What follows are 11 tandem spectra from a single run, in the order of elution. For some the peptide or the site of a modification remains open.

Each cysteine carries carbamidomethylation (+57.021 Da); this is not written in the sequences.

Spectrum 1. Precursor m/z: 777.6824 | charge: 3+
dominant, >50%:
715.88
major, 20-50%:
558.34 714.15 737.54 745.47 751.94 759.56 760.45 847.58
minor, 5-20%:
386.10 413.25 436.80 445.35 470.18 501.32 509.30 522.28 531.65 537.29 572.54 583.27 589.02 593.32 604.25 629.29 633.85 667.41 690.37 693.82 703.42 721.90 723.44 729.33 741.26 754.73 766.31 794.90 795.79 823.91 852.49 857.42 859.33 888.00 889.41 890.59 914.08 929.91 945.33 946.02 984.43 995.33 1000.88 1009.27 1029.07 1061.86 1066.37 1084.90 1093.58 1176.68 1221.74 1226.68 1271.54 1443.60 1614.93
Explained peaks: 690.37 [y(6)]; 889.41 [y(8) +AK]; 445.35 [y(8)(2+)]; 1176.68 [y(11) +DGD]; 589.02 [y(11)(2+)]; 737.54 [y(14)(2+) +PAE]; 794.90 [y(15)(2+) +N[Deamidated]]; 945.33 [y(18)(2+) +DAN]; 1009.27 [y(19)(2+) +K]; 715.88 [y(21)(3+) +AG]; 558.34 [b(6)]; 629.29 [b(7) +A]; 721.90 [b(15)(2+)]; 1029.07 [b(21)(2+)]; 984.43 [b(20)-H2O(2+)]
Peptide matches:
1. ADAGKDANN[Deamidated]PAEDGDAKTDQAQK, probability 0.65
2. ADAGKDAN[Deamidated]NPAEDGDAKTDQAQK, probability 0.10
Too few site-determining ions to place the modification firmly.
Observed mass: 2330.025 Da

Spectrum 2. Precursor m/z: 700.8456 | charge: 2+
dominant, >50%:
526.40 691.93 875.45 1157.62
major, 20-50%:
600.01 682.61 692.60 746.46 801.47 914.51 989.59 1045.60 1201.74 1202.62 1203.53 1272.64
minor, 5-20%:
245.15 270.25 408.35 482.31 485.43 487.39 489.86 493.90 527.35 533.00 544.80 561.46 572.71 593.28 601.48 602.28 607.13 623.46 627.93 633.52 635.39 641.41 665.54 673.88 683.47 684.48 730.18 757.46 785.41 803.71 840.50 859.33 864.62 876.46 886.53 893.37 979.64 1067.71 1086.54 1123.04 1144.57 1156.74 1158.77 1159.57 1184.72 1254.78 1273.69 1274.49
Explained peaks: 526.40 [y(6)]; 641.41 [y(7) +N[Deamidated]]; 801.47 [y(8) +C]; 1144.57 [y(11) +TEI]; 1201.74 [y(12) +G]; 601.48 [y(12)(2+)]; 1272.64 [y(13) +A]; 487.39 [b(5)]; 875.45 [b(8) +ICN[Deamidated]]; 989.59 [b(10) +GG]; 1086.54 [b(11) +P]; 1157.62 [b(12) +A]; 1184.72 [y(12)-NH3]; 627.93 [b(13)(2+) or y(13)-H2O(2+)]; 914.51 [y(9) or b(9)-H2O]; 691.93 [parent-H2O(2+)]; 527.35 [y(6) iso1]; 876.46 [b(8) iso1]; 1158.77 [b(12) iso1]; 1202.62 [y(12) iso1]; 1273.69 [y(13) iso1]
Peptide matches:
1. KAGTEICN[Deamidated]GGPAPK, probability 0.99
Monoisotopic mass: 1399.6766 Da | Bonds covered: 10 of 13 | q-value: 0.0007 | Observed mass: 1399.677 Da

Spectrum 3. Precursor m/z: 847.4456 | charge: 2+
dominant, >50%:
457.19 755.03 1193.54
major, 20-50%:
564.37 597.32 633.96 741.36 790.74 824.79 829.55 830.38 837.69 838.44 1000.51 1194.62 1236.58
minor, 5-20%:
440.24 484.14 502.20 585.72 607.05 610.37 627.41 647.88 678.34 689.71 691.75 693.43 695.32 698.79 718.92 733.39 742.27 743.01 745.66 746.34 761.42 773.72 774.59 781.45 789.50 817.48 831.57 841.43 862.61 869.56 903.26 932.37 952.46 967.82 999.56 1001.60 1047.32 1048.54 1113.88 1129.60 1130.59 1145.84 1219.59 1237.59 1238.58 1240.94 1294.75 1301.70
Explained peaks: 457.19 [y(4)]; 627.41 [y(6) +GI]; 741.36 [y(7) +N]; 869.56 [y(8) +K]; 1000.51 [y(9) +M]; 1129.60 [y(10) +E]; 633.96 [y(11)(2+) +H]; 755.03 [y(13)(2+) +IE]; 564.37 [b(5)]; 693.43 [b(6) +E]; 952.46 [b(8) +MK]; 1236.58 [b(11) +NGI]; 440.24 [y(4)-NH3]; 1219.59 [b(11)-NH3]; 742.27 [y(7) iso1]; 1001.60 [y(9) iso1]; 1237.59 [b(11) iso1]
Peptide matches:
1. ALIEHEMKNGIPANR via the M+1 peak, probability 0.98
Monoisotopic mass: 1691.8777 Da | Bonds covered: 8 of 14 | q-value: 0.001 | Observed mass: 1692.877 Da (M+1 peak)

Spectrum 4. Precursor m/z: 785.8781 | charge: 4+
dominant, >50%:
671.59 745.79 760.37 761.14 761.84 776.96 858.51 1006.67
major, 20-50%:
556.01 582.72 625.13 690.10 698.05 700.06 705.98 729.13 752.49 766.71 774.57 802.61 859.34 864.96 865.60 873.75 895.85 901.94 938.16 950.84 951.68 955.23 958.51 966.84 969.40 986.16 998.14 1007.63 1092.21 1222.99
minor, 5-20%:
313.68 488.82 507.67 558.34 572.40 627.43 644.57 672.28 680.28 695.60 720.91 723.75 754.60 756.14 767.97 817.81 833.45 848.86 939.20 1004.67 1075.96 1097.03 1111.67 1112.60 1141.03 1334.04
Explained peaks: 313.68 [y(4)(2+)]; 488.82 [y(8)(2+)]; 760.37 [y(12)(2+)]; 873.75 [y(14)(2+) +LL]; 938.16 [y(15)(2+) +E]; 1006.67 [y(16)(2+) +H]; 671.59 [y(16)(3+)]; 1141.03 [y(19)(2+) +PGD]; 1222.99 [y(20)(2+) +Y]; 858.51 [y(21)(3+) +K]; 1004.67 [y(24)(3+) +YFE]; 698.05 [b(11)(2+)]; 754.60 [b(12)(2+) +L]; 958.51 [y(8)-H2O]
Peptide matches:
1. QYFEKYPGDHELLWEVEGVGHWHQR via the M+1 peak, probability 0.95
Monoisotopic mass: 3138.4737 Da | Bonds covered: 11 of 24 | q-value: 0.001 | Observed mass: 3139.483 Da (M+1 peak)

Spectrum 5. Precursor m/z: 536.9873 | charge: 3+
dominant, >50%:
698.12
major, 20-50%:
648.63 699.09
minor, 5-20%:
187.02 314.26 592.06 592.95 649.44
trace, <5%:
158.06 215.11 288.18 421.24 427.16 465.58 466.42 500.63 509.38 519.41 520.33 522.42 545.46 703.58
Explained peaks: 592.06 [y(10)(2+)]; 648.63 [y(11)(2+) +L]; 698.12 [y(12)(2+) +V]; 215.11 [b(2) +TL]; 314.26 [b(3) +V]; 187.02 [a(2)]
Peptide matches:
1. TLVLVPLLANN[Deamidated]RER, probability 0.65
2. TLVLVPLLAN[Deamidated]NRER, probability 0.20
Too few site-determining ions to place the modification firmly.
Observed mass: 1607.940 Da

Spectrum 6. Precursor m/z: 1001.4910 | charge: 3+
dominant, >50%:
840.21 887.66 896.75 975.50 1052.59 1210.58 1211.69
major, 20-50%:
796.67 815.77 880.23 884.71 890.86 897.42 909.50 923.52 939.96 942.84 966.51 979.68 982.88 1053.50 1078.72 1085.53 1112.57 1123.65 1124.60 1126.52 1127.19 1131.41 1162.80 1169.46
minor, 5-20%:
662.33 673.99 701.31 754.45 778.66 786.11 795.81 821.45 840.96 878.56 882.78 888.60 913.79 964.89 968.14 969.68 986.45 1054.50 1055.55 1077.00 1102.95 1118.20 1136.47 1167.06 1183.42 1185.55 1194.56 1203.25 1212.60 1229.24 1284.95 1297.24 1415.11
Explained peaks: 880.23 [y(8)]; 1052.59 [y(10) +DG]; 1123.65 [y(11) +A]; 1210.58 [y(12) +S]; 786.11 [y(15)(2+) +CSL]; 964.89 [y(19)(2+)]; 1136.47 [y(22)(2+) +VDQ]; 796.67 [b(14)(2+)]; 840.21 [b(15)(2+) +S]; 896.75 [b(16)(2+) +L]; 939.96 [b(17)(2+) +S]; 975.50 [b(18)(2+) +A]; 1055.55 [b(9)-H2O]; 887.66 [b(16)-H2O(2+)]; 966.51 [b(18)-H2O(2+)]; 1127.19 [b(21)(2+) or y(22)-H2O(2+)]; 1053.50 [y(10) iso1]; 1211.69 [y(12) iso1]
Peptide matches:
1. YRLPSNVDQSALSCSLSADGMLTFSGPK via the M+1 peak, probability 0.40
Observed mass: 3001.451 Da (M+1 peak)

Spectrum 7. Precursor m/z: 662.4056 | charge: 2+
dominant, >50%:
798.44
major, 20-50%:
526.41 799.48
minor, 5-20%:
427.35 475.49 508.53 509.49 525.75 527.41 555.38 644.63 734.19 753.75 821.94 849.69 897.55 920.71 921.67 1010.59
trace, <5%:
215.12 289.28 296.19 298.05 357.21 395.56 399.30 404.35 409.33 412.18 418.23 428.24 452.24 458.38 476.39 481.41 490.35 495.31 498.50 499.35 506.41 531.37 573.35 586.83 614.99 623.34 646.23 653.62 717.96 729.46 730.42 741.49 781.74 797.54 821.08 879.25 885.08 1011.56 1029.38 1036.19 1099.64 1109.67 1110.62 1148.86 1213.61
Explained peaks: 289.28 [y(2) +NR]; 404.35 [y(3) +N[Deamidated]]; 798.44 [y(7)]; 897.55 [y(8) +V]; 1010.59 [y(9) +L]; 1109.67 [y(10) +V]; 555.38 [y(10)(2+)]; 215.12 [b(2) +TL]; 427.35 [b(4) +VL]; 526.41 [b(5) +V]; 623.34 [b(6) +P]; 849.69 [b(8) +LL]; 920.71 [b(9) +A]; 296.19 [b(3)-H2O]; 409.33 [b(4)-H2O]; 508.53 [b(5)-H2O]; 399.30 [a(4)]; 498.50 [a(5)]; 428.24 [b(4) iso1]; 527.41 [b(5) iso1]; 799.48 [y(7) iso1]; 921.67 [b(9) iso1]; 1011.56 [y(9) iso1]; 1110.62 [y(10) iso1]
Peptide matches:
1. TLVLVPLLAN[Deamidated]NR, probability 0.65
2. TLVLVPLLANN[Deamidated]R, probability 0.25
Too few site-determining ions to place the modification firmly.
Observed mass: 1322.797 Da

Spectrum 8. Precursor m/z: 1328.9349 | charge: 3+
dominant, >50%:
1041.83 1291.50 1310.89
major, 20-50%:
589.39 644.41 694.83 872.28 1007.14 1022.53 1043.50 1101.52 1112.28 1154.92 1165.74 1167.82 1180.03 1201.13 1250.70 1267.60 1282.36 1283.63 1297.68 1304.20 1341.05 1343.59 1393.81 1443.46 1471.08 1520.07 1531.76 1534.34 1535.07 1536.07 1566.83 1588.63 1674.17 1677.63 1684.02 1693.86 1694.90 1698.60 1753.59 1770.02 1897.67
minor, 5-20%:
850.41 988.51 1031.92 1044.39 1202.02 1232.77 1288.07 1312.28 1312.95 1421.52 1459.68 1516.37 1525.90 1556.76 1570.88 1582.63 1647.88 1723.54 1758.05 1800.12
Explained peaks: 1041.83 [y(19)(2+)]; 1312.28 [y(24)(2+)]; 1341.05 [y(25)(2+) +G]; 1534.34 [y(28)(2+) +NLC]; 1647.88 [y(30)(2+) +NI]; 1343.59 [b(13)-H2O]
Peptide matches:
1. MAAISESNINLCGSHCGVSIGEDGPSQMALEDLAM[Oxidation]FR via the M+1 peak, probability 0.15
2. MAAISESNINLCGSHCGVSIGEDGPSQ[Deamidated]M[Oxidation]ALEDLAMFR, probability 0.10
3. MAAISESNINLCGSHCGVSIGEDGPSQ[Deamidated]MALEDLAM[Oxidation]FR, probability 0.10
Observed mass: 3983.783 Da (M+1 peak)

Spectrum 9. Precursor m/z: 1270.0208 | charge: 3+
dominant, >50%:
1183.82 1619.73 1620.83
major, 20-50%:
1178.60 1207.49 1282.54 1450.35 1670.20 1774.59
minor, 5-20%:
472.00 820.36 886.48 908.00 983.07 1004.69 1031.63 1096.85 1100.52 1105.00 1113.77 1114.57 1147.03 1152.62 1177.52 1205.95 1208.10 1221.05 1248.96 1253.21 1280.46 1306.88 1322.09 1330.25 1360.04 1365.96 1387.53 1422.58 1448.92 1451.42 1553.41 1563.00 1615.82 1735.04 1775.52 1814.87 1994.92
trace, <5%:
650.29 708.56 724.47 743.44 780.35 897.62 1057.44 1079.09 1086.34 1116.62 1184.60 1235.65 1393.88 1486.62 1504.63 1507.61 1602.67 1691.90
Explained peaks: 820.36 [y(7)]; 1814.87 [y(17)]; 908.00 [y(17)(2+)]; 1079.09 [y(20)(2+) +TKL]; 1152.62 [y(21)(2+) +F]; 1619.73 [y(29)(2+)]; 1113.77 [y(30)(3+) +V]; 1183.82 [y(33)(3+) +PGG]; 1207.49 [y(34)(3+) +A]; 780.35 [b(9)]; 1504.63 [b(15)]; 1330.25 [b(26)(2+)]; 1116.62 [b(12)-NH3]
Peptide matches:
1. TSAPGGVPLQPQELEFTKLPN[Deamidated]GLVIASLENYAPLSR, probability 0.80
Observed mass: 3807.041 Da

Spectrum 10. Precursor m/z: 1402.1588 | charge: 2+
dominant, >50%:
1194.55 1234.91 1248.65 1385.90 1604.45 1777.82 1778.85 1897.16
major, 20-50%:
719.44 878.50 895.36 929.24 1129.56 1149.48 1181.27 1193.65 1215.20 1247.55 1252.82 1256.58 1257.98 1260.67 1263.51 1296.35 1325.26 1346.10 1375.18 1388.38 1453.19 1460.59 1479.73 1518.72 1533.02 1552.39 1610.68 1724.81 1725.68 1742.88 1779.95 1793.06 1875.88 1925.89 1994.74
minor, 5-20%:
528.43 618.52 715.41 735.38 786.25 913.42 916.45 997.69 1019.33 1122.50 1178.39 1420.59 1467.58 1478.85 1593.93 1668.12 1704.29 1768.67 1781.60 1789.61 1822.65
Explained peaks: 735.38 [y(6)]; 1193.65 [y(11)]; 719.44 [y(13)(2+) +LM]; 1778.85 [y(16) +PEN[Deamidated]]; 1925.89 [y(17) +F]; 1296.35 [y(22)(2+)]; 878.50 [b(7)]; 1122.50 [b(9) +FP]; 1479.73 [b(12) +EN[Deamidated]L]; 1610.68 [b(13) +M]; 1420.59 [y(13)-NH3]; 1779.95 [y(16) iso1]
Peptide matches:
1. VLLDNYCFPEN[Deamidated]LMGMQAAIEQAM[Oxidation]K, probability 0.40
2. VLLDNYCFPENLMGMQAAIEQAM[Oxidation]K via the M+1 peak, probability 0.20
3. VLLDNYCFPENLMGM[Oxidation]QAAIEQAMK via the M+1 peak, probability 0.05
4. VLLDNYCFPENLMGMQ[Deamidated]AAIEQAM[Oxidation]K, probability 0.05
Observed mass: 2802.303 Da

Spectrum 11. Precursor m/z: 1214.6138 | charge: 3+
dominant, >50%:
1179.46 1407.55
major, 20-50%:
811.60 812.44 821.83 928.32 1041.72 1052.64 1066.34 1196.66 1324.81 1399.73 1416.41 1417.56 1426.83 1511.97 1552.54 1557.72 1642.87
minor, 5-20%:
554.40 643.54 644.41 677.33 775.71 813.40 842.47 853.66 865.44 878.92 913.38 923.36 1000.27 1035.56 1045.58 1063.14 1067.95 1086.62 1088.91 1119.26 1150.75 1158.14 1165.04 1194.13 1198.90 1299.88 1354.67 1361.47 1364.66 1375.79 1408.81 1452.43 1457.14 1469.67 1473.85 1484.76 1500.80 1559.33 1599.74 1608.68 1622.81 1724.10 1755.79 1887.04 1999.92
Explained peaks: 643.54 [y(6)]; 811.60 [y(8) +PA]; 1052.64 [y(10) +LQ]; 1642.87 [y(15)]; 878.92 [y(16)(2+) +L]; 1066.34 [y(19)(2+) +PDY]; 1557.72 [y(27)(2+)]; 1150.75 [b(10)]; 1511.97 [b(13) +LTF]; 1724.10 [b(15) +PD]; 1887.04 [b(16) +Y]; 1407.55 [b(24)-H2O(2+)]; 1416.41 [b(24)(2+) or y(25)-H2O(2+)]; 812.44 [y(8) iso1]
Peptide matches:
1. KLGDN[Deamidated]TYPFLLTFPDYLPCSVM[Oxidation]LQPAPQDVGK, probability 0.75
Observed mass: 3640.820 Da

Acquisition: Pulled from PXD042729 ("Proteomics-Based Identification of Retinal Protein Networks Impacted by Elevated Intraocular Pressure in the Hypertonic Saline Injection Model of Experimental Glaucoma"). The sample analysed here came from Rattus norvegicus. Proteins were digested with trypsin. What were the spectra measured on? LTQ Orbitrap Velos. Low-resolution MS/MS; allow 0.5 m/z on fragment masses.